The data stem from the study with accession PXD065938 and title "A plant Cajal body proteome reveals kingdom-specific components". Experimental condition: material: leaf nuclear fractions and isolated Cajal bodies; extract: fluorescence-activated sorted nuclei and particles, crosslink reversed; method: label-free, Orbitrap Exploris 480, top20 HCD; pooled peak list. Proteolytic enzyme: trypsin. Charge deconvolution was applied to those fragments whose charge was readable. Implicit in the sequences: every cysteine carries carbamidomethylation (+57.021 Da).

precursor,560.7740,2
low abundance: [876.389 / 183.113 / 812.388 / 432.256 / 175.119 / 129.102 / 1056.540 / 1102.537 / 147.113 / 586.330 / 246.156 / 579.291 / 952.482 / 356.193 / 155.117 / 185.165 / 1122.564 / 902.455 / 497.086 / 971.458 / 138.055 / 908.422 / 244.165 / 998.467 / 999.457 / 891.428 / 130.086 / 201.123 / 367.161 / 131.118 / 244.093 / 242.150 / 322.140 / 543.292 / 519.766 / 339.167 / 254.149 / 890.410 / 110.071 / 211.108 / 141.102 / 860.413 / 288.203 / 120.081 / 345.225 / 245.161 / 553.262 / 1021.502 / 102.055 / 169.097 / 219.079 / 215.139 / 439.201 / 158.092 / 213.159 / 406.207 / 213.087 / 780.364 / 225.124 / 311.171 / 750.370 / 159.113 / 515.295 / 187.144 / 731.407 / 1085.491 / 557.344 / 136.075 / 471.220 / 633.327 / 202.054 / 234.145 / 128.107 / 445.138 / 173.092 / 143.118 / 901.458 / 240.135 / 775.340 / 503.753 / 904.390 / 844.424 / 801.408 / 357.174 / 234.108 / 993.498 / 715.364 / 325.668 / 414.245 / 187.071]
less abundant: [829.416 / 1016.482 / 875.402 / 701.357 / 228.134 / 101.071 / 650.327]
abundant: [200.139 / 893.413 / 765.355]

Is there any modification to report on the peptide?
Yes. Reportable: oxidation on M6.

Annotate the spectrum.
a(2): 200.139
y(8): 893.413
y(7): 765.355
y(8)-64: 829.416
y(7)-64: 701.357
b(2): 228.134
immonium Q: 101.071
y(6): 650.327
y(8)-17: 876.389
y(4): 432.256
y(1): 175.119
y(6)-64: 586.330
y(2): 246.156
y(5): 579.291
b(3): 356.193
internal QD: 244.093
internal LQ: 242.150
b(3)-17: 339.167
b(2)-17: 211.108
y(3): 345.225
internal AM[Oxidation]: 219.079
y(1)-17: 158.092
y(5)-64: 515.295
b(4): 471.220
y(9)^2: 503.753
internal LQD: 357.174
y(6)^2: 325.668
y(4)-18: 414.245
internal DA: 187.071

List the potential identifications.
NLQDAM[Oxidation]SVAR
How sure: firm, 99%

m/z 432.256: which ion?
You are looking at y(4) at m/z 432.256, which corresponds to the last 4 residues (SVAR), charge 1+.

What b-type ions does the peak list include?
b2, b3 and b4.